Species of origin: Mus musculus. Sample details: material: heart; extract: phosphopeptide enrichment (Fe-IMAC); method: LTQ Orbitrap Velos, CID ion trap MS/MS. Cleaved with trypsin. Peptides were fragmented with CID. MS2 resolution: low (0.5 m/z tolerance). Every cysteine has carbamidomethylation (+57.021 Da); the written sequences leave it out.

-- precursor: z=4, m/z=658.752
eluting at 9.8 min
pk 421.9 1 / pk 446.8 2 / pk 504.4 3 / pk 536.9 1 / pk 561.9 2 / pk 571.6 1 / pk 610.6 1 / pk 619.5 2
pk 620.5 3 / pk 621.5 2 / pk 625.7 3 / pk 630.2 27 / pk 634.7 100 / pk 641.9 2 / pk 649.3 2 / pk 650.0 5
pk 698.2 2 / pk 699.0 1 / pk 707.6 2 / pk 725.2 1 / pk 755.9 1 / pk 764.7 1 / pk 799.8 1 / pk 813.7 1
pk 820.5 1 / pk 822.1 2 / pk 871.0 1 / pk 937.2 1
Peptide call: HQGHSDDDDDDGVS(+79.97)TEHGHQAHR (0.80); or HQGHSDDDDDDGVST(+79.97)EHGHQAHR (0.10)
The doubt is over which residue is modified.
Measured neutral mass: 2630.979 Da
Interpreted peaks (first sequence):
630.2	y5-H2O+
634.7	parent-H3PO4++++
698.2	y12++